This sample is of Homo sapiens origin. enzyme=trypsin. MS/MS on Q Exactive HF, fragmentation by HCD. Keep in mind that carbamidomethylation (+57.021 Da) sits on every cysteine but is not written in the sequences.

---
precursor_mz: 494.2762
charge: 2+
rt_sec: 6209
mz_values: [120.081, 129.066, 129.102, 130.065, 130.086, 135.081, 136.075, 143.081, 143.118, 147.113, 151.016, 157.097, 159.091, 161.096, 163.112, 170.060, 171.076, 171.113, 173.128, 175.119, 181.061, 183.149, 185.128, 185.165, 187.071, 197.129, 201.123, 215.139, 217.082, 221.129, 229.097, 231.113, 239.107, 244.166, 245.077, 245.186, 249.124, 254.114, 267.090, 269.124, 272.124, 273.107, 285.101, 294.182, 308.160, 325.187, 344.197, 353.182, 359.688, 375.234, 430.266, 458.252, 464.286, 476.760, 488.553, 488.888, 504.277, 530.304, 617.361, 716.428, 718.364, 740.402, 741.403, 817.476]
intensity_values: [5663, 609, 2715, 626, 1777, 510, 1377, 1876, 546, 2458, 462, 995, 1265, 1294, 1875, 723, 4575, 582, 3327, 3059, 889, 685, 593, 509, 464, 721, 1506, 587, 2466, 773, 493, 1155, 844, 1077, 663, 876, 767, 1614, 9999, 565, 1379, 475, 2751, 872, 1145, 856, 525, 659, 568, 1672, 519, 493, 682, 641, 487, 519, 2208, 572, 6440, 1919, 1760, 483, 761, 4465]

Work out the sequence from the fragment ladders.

Given a precursor m/z of 494.2762 and a charge of 2+, the neutral mass equals 986.538 Da.

y series, read from the C-terminus, beginning at water plus a proton (19.018):
y1 175.119: +156.101 = R
y3 375.234: +200.115 = perhaps L/I + S, or T + V (order unknown)
y4 504.277: +129.043 = E
y5 617.361: +113.084 = L/I
y6 716.428: +99.067 = V
y7 817.476: +101.048 = T
MH+ minus the last y ion: 170.07 = Q with the terminal +42.01

b-ion series, N-terminus onward, starting at 1.007 (a proton):
b1 171.076: +170.069 = Q with the terminal +42.01
b2 272.124: +101.048 = T

Combined: (ac)-QTVLE{200.115}R. These steps give only the mass of each gap. Leu and Ile weigh the same, so both are written L.

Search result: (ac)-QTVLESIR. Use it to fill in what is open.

200.115 Da is SI, whose residues add up to 200.116.
Peptide mass: 986.540 Da (calculated).

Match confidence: probable, 90%
Peak assignments:
| m/z | ion |
|---|---|
| 143.081 | a1 |
| 171.076 | b1 |
| 175.119 | y1 |
| 254.114 | b2-H2O |
| 272.124 | b2 |
| 353.182 | b3-H2O |
| 375.234 | y3 |
| 504.277 | y4 |
| 617.361 | y5 |
| 716.428 | y6 |
| 817.476 | y7 |